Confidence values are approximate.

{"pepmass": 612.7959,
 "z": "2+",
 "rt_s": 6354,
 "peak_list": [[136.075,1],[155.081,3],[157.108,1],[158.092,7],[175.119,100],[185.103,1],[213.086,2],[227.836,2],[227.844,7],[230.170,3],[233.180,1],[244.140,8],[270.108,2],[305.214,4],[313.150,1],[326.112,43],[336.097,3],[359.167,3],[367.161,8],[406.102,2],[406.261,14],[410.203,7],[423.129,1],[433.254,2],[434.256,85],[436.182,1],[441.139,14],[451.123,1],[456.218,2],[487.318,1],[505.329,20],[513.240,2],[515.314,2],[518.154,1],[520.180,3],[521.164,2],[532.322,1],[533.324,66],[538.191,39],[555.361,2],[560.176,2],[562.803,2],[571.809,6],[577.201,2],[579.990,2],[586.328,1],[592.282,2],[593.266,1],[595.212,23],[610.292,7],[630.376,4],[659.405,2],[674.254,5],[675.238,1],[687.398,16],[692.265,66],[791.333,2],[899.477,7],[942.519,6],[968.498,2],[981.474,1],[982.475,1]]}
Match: [TMTpro]-EVPGPDC[Trioxidation]R - 90%
PTMs: a TMTpro tag on the N-terminus and trioxidation on C7 | Molecular formula: C43[13C]7H82N12[15N]2O19S | Monoisotopic mass: 1223.5777 Da | Mass error: -0.4 ppm | Explained intensity: 86% | Bond coverage: 7 of 7 | Neutral mass: 1223.577 Da
Assignments:
175.119 y_1
326.112 y_2
441.139 y_3
538.191 y_4
595.212 y_5
692.265 y_6
791.333 y_7
434.256 b_1
533.324 b_2
630.376 b_3
687.398 b_4
899.477 b_6
157.108 y_1-H2O
158.092 y_1-NH3
423.129 y_3-H2O
520.180 y_4-H2O
521.164 y_4-NH3
577.201 y_5-H2O
674.254 y_6-H2O
675.238 y_6-NH3
515.314 b_2-H2O
406.261 a_1
505.329 a_2
659.405 a_4
155.081 int PG
213.086 int PD
270.108 int GPD
367.161 int PGPD
518.154 int PGPDC[Trioxidation]
305.214 cleaved tag

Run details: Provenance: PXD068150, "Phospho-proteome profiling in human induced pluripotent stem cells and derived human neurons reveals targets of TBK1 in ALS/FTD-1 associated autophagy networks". Biological source: Homo sapiens. Enzyme used for proteolysis: trypsin. The spectra were recorded with HCD fragmentation.